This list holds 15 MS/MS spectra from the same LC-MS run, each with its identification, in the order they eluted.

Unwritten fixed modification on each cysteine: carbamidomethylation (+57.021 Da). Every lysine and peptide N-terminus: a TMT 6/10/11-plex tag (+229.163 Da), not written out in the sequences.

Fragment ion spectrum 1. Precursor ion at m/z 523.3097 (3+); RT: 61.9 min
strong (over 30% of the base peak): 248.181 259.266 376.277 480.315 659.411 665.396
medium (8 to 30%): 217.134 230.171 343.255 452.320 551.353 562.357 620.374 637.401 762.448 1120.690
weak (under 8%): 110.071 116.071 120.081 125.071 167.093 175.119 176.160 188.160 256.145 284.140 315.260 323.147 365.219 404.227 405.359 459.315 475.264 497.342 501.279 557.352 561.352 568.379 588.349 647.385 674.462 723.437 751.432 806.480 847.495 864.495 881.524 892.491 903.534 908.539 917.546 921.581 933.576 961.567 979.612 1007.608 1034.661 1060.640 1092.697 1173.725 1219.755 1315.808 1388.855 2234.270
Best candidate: IHANPFPWK - high
PTMs: only the fixed ones | Calculated monoisotopic mass: 1566.9077 Da | Error: -0.3 ppm
Matched peaks: Imm-H at 110.071, Imm-F at 120.081, whole tag at 230.171, internal PW-28 at 256.145, internal PW at 284.140, a1 at 315.260, internal HAN at 323.147, b1 at 343.255, y1 at 376.277, a2 at 452.320, b2 at 480.315, b3 at 551.353, y2 at 562.357, a4 at 637.401, b4-18 at 647.385, y3 at 659.411, b4 at 665.396, b5 at 762.448, y4 at 806.480, b6-17 at 892.491, y5 at 903.534

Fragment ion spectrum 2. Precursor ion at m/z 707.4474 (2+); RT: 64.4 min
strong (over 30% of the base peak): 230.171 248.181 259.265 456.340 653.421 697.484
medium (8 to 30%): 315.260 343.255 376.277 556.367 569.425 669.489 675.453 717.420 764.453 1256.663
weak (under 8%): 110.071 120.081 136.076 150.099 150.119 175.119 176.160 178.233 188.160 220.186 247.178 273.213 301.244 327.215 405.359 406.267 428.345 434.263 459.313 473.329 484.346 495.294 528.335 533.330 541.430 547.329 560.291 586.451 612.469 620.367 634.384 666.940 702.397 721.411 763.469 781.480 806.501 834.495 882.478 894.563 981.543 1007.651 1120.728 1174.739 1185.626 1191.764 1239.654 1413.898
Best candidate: LLLQPPM(+15.99)K - high
PTMs: oxidation on M7 | Calculated monoisotopic mass: 1412.8831 Da | Error: -2.0 ppm
Matched peaks: whole tag at 230.171, a1 at 315.260, b1 at 343.255, y1 at 376.277, a2 at 428.345, b2 at 456.340, y2-64 at 459.313, a3 at 541.430, y3-64 at 556.367, b3 at 569.425, y3 at 620.367, y4-64 at 653.421, a4 at 669.489, precursor-64^2+ at 675.453, b4 at 697.484, y4 at 717.420, y5-64 at 781.480, y6-64 at 894.563, y7-64 at 1007.651, precursor at 1413.898
Likely co-fragmented peptide: GFVTSLYGSVR, charge 2, m/z 707.90; its peaks: y1 at 175.119, b2 at 434.263, b3 at 533.330, b5 at 721.411, b6 at 834.495, y9 at 981.543

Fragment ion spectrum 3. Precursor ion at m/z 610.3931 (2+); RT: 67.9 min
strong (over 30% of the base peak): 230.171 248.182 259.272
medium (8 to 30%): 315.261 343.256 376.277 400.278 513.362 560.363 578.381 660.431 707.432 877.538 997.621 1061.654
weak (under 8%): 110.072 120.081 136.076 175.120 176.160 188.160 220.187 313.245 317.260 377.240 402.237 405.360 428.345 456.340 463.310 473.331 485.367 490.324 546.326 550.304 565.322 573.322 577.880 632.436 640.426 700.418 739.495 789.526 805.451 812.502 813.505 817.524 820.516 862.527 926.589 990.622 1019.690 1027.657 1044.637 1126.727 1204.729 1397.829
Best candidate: LGLFPSK - high
PTMs: only the fixed ones | Calculated monoisotopic mass: 1218.7742 Da | Error: -2.1 ppm
Matched peaks: Imm-F at 120.081, whole tag at 230.171, a1 at 315.261, b1 at 343.256, y1 at 376.277, b2 at 400.278, y2 at 463.310, a3 at 485.367, b3 at 513.362, y3 at 560.363, a4 at 632.436, b4 at 660.431, y4 at 707.432, y5 at 820.516, y6 at 877.538

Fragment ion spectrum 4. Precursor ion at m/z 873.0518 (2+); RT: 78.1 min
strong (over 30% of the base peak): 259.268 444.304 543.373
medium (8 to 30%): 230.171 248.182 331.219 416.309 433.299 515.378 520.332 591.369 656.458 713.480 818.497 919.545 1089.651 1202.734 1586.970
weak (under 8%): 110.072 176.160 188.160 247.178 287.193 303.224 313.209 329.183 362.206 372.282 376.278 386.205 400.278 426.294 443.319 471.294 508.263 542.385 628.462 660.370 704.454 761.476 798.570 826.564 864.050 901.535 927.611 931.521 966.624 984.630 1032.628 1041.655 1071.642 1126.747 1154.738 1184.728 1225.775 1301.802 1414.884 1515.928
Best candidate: TLVIGLTGGIASGK - high
PTMs: only the fixed ones | Calculated monoisotopic mass: 1744.0864 Da | Error: +1.5 ppm
Matched peaks: whole tag at 230.171, a1 at 303.224, internal GLTG at 329.183, b1 at 331.219, y1 at 376.278, a2 at 416.309, b2-18 at 426.294, y2 at 433.299, b2 at 444.304, a3 at 515.378, y3 at 520.332, b3 at 543.373, y4 at 591.369, a4 at 628.462, b4 at 656.458, y5 at 704.454, b5 at 713.480, y6 at 761.476, a6 at 798.570, y7 at 818.497, b6 at 826.564, precursor-18^2+ at 864.050, y8-18 at 901.535, y8 at 919.545, b7 at 927.611, b8-18 at 966.624, b8 at 984.630, y9 at 1032.628, b9 at 1041.655, y10-18 at 1071.642, y10 at 1089.651, a10 at 1126.747, b10 at 1154.738, y11-18 at 1184.728, y11 at 1202.734, b11 at 1225.775, y12 at 1301.802, y13 at 1414.884

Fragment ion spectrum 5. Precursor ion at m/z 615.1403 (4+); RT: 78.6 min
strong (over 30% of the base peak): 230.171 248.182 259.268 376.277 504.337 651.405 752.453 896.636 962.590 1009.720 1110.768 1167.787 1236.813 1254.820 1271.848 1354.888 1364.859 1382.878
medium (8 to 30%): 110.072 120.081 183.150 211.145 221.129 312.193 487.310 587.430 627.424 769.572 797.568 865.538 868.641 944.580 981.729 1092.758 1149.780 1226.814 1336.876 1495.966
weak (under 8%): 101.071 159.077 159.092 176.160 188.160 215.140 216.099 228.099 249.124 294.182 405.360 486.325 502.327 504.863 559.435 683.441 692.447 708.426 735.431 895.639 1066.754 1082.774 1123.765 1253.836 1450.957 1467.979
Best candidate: KPIVITGSQIPITFQK - high
PTMs: only the fixed ones | Calculated monoisotopic mass: 2456.5339 Da | Error: -0.7 ppm
Matched peaks: Imm-Q at 101.071, Imm-F at 120.081, internal TG at 159.077, internal PI-28 at 183.150, internal PI at 211.145, internal IT at 215.140, internal SQ at 216.099, internal TF-28 at 221.129, whole tag at 230.171, internal TF at 249.124, internal PIT-18 at 294.182, internal PIT at 312.193, y1 at 376.277, y2-18 at 486.325, y2-17 at 487.310, y2 at 504.337, a1 at 559.435, b1 at 587.430, y3 at 651.405, y4-17 at 735.431, y4 at 752.453, a3 at 769.572, b3 at 797.568, y5 at 865.538, a4 at 868.641, b4 at 896.636, y6-18 at 944.580, y6 at 962.590, a5 at 981.729, b5 at 1009.720, a6 at 1082.774, b6-18 at 1092.758, b6 at 1110.768, b7-18 at 1149.780, b7 at 1167.787, b8-18 at 1236.813, b8 at 1254.820, a9 at 1354.888, b9-18 at 1364.859, b9 at 1382.878, a10 at 1467.979, b10 at 1495.966

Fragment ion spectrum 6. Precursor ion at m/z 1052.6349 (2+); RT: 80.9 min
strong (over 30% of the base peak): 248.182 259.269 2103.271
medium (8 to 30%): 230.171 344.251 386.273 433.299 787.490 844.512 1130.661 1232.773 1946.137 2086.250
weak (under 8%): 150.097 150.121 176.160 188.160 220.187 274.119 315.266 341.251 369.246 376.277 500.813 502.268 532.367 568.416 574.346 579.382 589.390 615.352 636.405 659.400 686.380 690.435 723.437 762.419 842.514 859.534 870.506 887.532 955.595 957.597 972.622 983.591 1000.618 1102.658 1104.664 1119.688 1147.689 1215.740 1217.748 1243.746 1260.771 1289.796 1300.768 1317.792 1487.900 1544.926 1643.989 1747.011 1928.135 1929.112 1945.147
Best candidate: RPIGSFIFLGPTGVGK - high
PTMs: only the fixed ones | Calculated monoisotopic mass: 2103.2610 Da | Error: -2.7 ppm
Matched peaks: whole tag at 230.171, y1 at 376.277, b1 at 386.273, y2 at 433.299, internal PIGSF at 502.268, y3 at 532.367, a3 at 568.416, b8^2+ at 574.346, b3-17 at 579.382, y4 at 589.390, internal PIGSFI at 615.352, b4-17 at 636.405, b10^2+ at 659.400, y5 at 690.435, b5-17 at 723.437, y6 at 787.490, y7 at 844.512, a6 at 859.534, b6-17 at 870.506, b6 at 887.532, y8 at 957.597, a7 at 972.622, b7-17 at 983.591, b7 at 1000.618, y9 at 1104.664, a8 at 1119.688, b8-17 at 1130.661, b8 at 1147.689, y10 at 1217.748, a9 at 1232.773, b9-17 at 1243.746, b9 at 1260.771, a10 at 1289.796, b10-17 at 1300.768, b10 at 1317.792

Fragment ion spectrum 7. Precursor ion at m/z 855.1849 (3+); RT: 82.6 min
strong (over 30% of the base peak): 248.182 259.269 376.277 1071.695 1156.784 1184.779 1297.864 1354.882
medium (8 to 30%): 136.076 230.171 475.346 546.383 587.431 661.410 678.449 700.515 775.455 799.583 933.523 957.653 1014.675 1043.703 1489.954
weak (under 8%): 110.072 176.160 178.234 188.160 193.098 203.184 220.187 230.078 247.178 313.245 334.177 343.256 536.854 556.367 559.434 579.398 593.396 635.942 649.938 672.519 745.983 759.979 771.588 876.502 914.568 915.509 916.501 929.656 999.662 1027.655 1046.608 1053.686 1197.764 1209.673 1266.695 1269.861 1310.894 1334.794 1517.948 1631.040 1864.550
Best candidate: KLVGTGGLLGYLGTNDAVK - high
PTMs: only the fixed ones | Calculated monoisotopic mass: 2562.5354 Da | Error: -1.0 ppm
Matched peaks: Imm-Y at 136.076, internal ND at 230.078, whole tag at 230.171, internal LGY at 334.177, y1 at 376.277, y2 at 475.346, y3 at 546.383, a1 at 559.434, b1 at 587.431, y4 at 661.410, a2 at 672.519, b2 at 700.515, a3 at 771.588, y5 at 775.455, b3 at 799.583, y6 at 876.502, y7-18 at 915.509, y7-17 at 916.501, a5 at 929.656, y7 at 933.523, b5 at 957.653, b6 at 1014.675, a7 at 1043.703, y8 at 1046.608, b7-18 at 1053.686, b7 at 1071.695, a8 at 1156.784, b8 at 1184.779, y9 at 1209.673, y10 at 1266.695, b9 at 1297.864, b10 at 1354.882, a11 at 1489.954, b11 at 1517.948, b12 at 1631.040

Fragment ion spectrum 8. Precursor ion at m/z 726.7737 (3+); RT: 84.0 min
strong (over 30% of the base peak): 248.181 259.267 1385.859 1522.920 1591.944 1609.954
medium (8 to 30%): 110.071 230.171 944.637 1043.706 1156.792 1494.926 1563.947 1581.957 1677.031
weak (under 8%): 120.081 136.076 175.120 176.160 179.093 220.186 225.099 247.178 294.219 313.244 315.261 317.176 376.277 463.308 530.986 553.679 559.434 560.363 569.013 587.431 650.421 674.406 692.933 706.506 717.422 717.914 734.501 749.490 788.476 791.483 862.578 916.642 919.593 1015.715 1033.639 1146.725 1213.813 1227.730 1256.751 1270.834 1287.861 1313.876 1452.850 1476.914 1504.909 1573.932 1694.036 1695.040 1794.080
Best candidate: HLGLVLGNLASSLNPSK - fairly high
PTMs: only the fixed ones | Calculated monoisotopic mass: 2177.2938 Da | Error: +2.5 ppm
Matched peaks: Imm-H at 110.071, whole tag at 230.171, y1 at 376.277, y2 at 463.308, y3 at 560.363, b4 at 650.421, y4 at 674.406, b5 at 749.490, b6 at 862.578, b7 at 919.593, b8 at 1033.639, b9 at 1146.725, a13 at 1476.914, b13 at 1504.909, y16-18 at 1794.080

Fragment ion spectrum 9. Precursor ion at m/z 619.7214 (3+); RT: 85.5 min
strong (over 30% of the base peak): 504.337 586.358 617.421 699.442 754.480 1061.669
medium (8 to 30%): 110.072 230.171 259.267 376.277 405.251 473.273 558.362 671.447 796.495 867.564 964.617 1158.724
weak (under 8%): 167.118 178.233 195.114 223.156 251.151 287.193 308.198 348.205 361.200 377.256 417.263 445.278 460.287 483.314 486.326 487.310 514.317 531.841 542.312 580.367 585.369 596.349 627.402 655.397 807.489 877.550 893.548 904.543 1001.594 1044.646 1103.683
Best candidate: GWLIPPPLHLQK - high
PTMs: only the fixed ones | Calculated monoisotopic mass: 1856.1442 Da | Error: -1.0 ppm
Matched peaks: Imm-H at 110.072, internal PP-28 at 167.118, internal PP at 195.114, internal LH-28 at 223.156, whole tag at 230.171, internal LH at 251.151, b1 at 287.193, internal IPP at 308.198, internal PLH at 348.205, y1 at 376.277, internal IPPP at 405.251, a2 at 445.278, b2 at 473.273, y2-18 at 486.326, y2-17 at 487.310, y2 at 504.337, internal PPPLH at 542.312, a3 at 558.362, b3 at 586.358, y3 at 617.421, internal PPPLHL at 655.397, a4 at 671.447, b4 at 699.442, y4 at 754.480, b5 at 796.495, y5 at 867.564, b6 at 893.548, y6 at 964.617, y7-17 at 1044.646, y7 at 1061.669, b8 at 1103.683, y8 at 1158.724

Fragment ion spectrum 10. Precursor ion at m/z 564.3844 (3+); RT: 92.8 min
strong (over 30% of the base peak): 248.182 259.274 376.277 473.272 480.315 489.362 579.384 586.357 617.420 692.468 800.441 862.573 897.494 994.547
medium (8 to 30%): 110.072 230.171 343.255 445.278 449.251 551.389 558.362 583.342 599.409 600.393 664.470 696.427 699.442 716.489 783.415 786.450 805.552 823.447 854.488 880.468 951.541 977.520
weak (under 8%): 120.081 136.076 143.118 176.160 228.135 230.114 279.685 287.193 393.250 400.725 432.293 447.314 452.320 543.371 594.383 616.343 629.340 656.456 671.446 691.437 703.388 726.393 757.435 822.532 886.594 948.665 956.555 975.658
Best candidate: LHVILGLVQLK - high
PTMs: only the fixed ones | Calculated monoisotopic mass: 1690.1275 Da | Error: +2.3 ppm
Matched peaks: Imm-H at 110.072, whole tag at 230.171, b1 at 343.255, y1 at 376.277, a2 at 452.320, b2 at 480.315, y2 at 489.362, a3 at 551.389, b3 at 579.384, y3-18 at 599.409, y3-17 at 600.393, y3 at 617.420, a4 at 664.470, b4 at 692.468, y4 at 716.489, b5 at 805.552, b6 at 862.573, y6 at 886.594, b7 at 975.658

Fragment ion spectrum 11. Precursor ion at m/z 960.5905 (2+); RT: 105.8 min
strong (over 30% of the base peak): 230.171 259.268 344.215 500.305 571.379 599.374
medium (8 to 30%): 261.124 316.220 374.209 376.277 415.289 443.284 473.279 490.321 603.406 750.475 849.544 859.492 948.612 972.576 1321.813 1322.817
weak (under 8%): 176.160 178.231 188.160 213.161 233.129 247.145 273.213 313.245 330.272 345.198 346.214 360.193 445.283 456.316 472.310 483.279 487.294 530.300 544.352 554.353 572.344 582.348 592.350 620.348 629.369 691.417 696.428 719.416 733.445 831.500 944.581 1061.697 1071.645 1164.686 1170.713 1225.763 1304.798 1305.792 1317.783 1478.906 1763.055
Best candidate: NVGVPYIVVFLNK - high
PTMs: only the fixed ones | Calculated monoisotopic mass: 1919.1650 Da | Error: +0.8 ppm
Matched peaks: internal IV at 213.161, whole tag at 230.171, internal PY-28 at 233.129, internal VF at 247.145, internal PY at 261.124, a1 at 316.220, b1 at 344.215, internal VVF at 346.214, internal VPY at 360.193, internal PYI at 374.209, y1 at 376.277, a2 at 415.289, b2 at 443.284, a3 at 472.310, internal VPYI at 473.279, b3-17 at 483.279, y2 at 490.321, b3 at 500.305, a4 at 571.379, internal PYIVV at 572.344, b4-17 at 582.348, b4 at 599.374, y3 at 603.406, b5 at 696.428, internal PYIVVF at 719.416, y4-17 at 733.445, y4 at 750.475, a6 at 831.500, y5 at 849.544, b6 at 859.492, a7 at 944.581, y6 at 948.612, b7 at 972.576, y7 at 1061.697, b8 at 1071.645, b9 at 1170.713, y9-17 at 1304.798, y9-17 iso1 at 1305.792, b10 at 1317.783, y9 at 1321.813, y9 iso1 at 1322.817

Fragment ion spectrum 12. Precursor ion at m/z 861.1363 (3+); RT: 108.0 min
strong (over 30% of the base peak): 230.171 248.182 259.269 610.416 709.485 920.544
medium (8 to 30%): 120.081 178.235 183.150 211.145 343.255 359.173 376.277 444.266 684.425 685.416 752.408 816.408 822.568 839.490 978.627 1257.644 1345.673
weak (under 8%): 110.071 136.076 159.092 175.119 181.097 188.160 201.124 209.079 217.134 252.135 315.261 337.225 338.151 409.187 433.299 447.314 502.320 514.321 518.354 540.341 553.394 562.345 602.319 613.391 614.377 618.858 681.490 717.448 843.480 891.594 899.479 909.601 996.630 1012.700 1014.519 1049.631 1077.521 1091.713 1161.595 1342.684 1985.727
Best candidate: LPLGVISSISPFNFPM(+15.99)NLSM(+15.99)R - fairly high
PTMs: oxidation on M16 and oxidation on M20 | Calculated monoisotopic mass: 2580.3647 Da | Error: +8.7 ppm
Matched peaks: Imm-F at 120.081, y1 at 175.119, whole tag at 230.171, a1 at 315.261, b1 at 343.255, internal PFN at 359.173, y3 at 409.187, b3 at 553.394, b4 at 610.416, a5 at 681.490, b5 at 709.485, y7-64 at 816.408, b6 at 822.568, b7-18 at 891.594, b7 at 909.601, b8-18 at 978.627, b8 at 996.630, y9-64 at 1077.521, b9-18 at 1091.713

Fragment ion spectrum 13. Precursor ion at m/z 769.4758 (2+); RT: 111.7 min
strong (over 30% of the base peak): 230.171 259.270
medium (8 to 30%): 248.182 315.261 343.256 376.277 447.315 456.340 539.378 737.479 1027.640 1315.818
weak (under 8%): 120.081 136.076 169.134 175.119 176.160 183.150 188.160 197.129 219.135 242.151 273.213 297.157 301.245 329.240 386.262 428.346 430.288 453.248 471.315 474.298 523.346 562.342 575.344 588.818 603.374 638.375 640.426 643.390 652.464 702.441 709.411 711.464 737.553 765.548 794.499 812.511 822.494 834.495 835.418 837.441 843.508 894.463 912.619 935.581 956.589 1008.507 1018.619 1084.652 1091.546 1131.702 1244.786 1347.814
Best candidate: ILM(+15.99)LLFDAK - high
PTMs: oxidation on M3 | Calculated monoisotopic mass: 1536.9355 Da | Error: +1.0 ppm
Matched peaks: Imm-F at 120.081, whole tag at 230.171, a1 at 315.261, b1 at 343.256, y1 at 376.277, a2 at 428.346, y2-17 at 430.288, y2 at 447.315, b2 at 456.340, b3-64 at 539.378, y3 at 562.342, b3 at 603.374, b4-64 at 652.464, y4 at 709.411, precursor-64^2+ at 737.479, b5-64 at 765.548, y5 at 822.494, b6-64 at 912.619, y6 at 935.581, y7-64 at 1018.619, b7-64 at 1027.640, y8-64 at 1131.702

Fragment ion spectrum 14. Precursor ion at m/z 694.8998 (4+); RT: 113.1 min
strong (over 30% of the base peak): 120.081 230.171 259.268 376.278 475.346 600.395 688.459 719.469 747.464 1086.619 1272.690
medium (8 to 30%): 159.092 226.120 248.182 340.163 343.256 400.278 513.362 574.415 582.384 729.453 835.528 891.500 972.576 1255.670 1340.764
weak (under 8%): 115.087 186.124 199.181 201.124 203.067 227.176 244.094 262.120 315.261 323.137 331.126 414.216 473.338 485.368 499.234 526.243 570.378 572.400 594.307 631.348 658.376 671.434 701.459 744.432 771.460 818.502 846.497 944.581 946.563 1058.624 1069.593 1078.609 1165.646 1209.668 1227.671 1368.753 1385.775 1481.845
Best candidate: LGLSFPQNWLLLSDQFNVVK - high
PTMs: only the fixed ones | Calculated monoisotopic mass: 2775.5729 Da | Error: -1.0 ppm
Matched peaks: Imm-F at 120.081, Imm-W at 159.092, internal LL-28 at 199.181, internal LS at 201.124, internal SD at 203.067, internal PQ at 226.120, internal LL at 227.176, whole tag at 230.171, internal DQ at 244.094, internal FN at 262.120, a1 at 315.261, internal SDQ at 331.126, internal PQN at 340.163, b1 at 343.256, y1 at 376.278, b2 at 400.278, internal NWL at 414.216, y2 at 475.346, a3 at 485.368, b3 at 513.362, internal PQNW at 526.243, a4 at 572.400, y3 at 574.415, b4-18 at 582.384, b4 at 600.395, y4-17 at 671.434, y4 at 688.459, a5 at 719.469, b5-18 at 729.453, b5 at 747.464, y5-17 at 818.502, y5 at 835.528, a7 at 944.581, y6-17 at 946.563, b7 at 972.576, a8 at 1058.624, b8-17 at 1069.593, y7 at 1078.609, b8 at 1086.619, y8 at 1165.646, b9-17 at 1255.670, b9 at 1272.690, b10-17 at 1368.753, b10 at 1385.775, b11-17 at 1481.845

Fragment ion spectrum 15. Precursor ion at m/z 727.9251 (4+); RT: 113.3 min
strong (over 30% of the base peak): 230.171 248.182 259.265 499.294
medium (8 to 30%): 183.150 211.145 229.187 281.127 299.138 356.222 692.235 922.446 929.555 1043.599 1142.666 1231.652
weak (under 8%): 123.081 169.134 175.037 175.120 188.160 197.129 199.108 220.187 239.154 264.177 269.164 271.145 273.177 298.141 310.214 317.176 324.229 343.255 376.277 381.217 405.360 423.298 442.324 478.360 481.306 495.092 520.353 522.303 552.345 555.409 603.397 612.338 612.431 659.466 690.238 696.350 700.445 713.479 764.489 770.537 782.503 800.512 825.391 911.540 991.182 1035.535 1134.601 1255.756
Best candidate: LVIGTSENVIPLIVPVLPEATYWR - high
PTMs: only the fixed ones | Calculated monoisotopic mass: 2907.6677 Da | Error: +1.2 ppm
Matched peaks: y1 at 175.120, whole tag at 230.171, internal PEA at 298.141, internal VIP at 310.214, internal IPL at 324.229, b1 at 343.255, internal VIPL at 423.298, b2 at 442.324, internal PLIVP at 520.353, b3 at 555.409, b4 at 612.431, y5 at 696.350, b5 at 713.479, b6-18 at 782.503, b6 at 800.512, y6 at 825.391, b7-18 at 911.540, y7 at 922.446, b7 at 929.555, y8 at 1035.535, b8 at 1043.599, y9 at 1134.601, b9 at 1142.666, y10 at 1231.652, b10 at 1255.756

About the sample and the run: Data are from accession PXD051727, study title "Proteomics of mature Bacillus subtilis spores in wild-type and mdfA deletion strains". Material from Bacillus subtilis PY79 was analysed. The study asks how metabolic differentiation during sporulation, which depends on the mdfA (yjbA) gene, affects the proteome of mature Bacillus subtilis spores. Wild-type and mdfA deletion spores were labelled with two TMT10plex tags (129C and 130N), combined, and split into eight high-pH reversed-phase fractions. Recorded for this sample: strain: PY79; material: mature spores; extract: high pH reversed-phase peptide fraction; fraction: 8. Digestion enzyme: trypsin. The peptides were measured on Orbitrap Fusion.